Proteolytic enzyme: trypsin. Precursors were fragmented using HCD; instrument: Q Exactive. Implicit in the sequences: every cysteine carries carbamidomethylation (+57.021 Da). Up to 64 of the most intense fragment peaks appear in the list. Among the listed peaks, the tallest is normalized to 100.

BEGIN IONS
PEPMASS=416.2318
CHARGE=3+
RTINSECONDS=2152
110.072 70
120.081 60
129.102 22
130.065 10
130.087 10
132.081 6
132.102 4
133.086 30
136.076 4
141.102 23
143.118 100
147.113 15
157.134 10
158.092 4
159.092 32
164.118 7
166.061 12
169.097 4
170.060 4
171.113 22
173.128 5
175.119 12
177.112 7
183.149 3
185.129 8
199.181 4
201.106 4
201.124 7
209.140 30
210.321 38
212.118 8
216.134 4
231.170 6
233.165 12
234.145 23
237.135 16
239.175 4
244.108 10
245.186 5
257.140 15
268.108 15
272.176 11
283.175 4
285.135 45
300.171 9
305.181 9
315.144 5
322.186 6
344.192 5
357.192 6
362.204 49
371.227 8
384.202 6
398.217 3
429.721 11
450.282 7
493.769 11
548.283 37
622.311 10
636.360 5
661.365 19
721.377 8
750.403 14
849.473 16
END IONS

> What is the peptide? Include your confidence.
IFHVNWFRK (99%)

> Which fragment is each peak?
110.072: imm. H, 120.081: imm. F, 159.092: imm. W, 129.102: y1-H2O, 849.473: y6, 147.113: y1, 750.403: y5, 233.165: a2, 493.769: y7++, 130.087: y1-NH3, 450.282: y3, 384.202: internal FHV, 636.360: y4, 398.217: b3